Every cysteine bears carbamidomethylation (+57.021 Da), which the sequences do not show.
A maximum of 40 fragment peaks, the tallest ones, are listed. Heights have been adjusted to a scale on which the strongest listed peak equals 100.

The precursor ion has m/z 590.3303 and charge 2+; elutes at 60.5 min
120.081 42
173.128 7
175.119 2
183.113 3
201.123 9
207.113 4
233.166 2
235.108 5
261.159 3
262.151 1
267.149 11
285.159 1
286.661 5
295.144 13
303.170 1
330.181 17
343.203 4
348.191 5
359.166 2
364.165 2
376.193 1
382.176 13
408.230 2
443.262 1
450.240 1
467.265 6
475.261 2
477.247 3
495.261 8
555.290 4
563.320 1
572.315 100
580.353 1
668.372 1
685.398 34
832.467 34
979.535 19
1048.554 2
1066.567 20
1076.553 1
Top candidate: ISFFLPVNSR - 0.99
Chemical formula: C56H86N14O14
Precursor mass error: +1.1 ppm
Explained intensity: 98%
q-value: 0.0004
Neutral mass: 1178.646 Da
Specificity: one end was not made by the enzyme
Interpreted peaks: immonium F at 120.081, a_2 at 173.128, y_1 at 175.119, b_2-H2O at 183.113, b_2 at 201.123, internal-SF-CO at 207.113, internal-FL-CO at 233.166, internal-SF at 235.108, internal-FL at 261.159, y_2 at 262.151, internal-FF-CO at 267.149, y_5 2+ at 286.661, internal-FF at 295.144, b_3-H2O at 330.181, y_6 2+ at 343.203, b_3 at 348.191, y_3-NH3 at 359.166, internal-SFF-H2O at 364.165, y_3 at 376.193, internal-SFF at 382.176, internal-FFL at 408.230, a_4 at 467.265, y_4 at 475.261, b_4-H2O at 477.247, b_4 at 495.261, y_5-NH3 at 555.290, y_5 at 572.315, y_6-NH3 at 668.372, y_6 at 685.398, y_7 at 832.467, y_8 at 979.535, y_9-H2O at 1048.554, y_9 at 1066.567

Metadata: The origin of the sample is Scophthalmus maximus. Conditions of this sample: material: liver lipid droplets; time: 48 hours post-injection; treatment: PBS injection (control). Proteins were proteolysed with trypsin. Mass spectrometer Q Exactive HF, fragmentation HCD.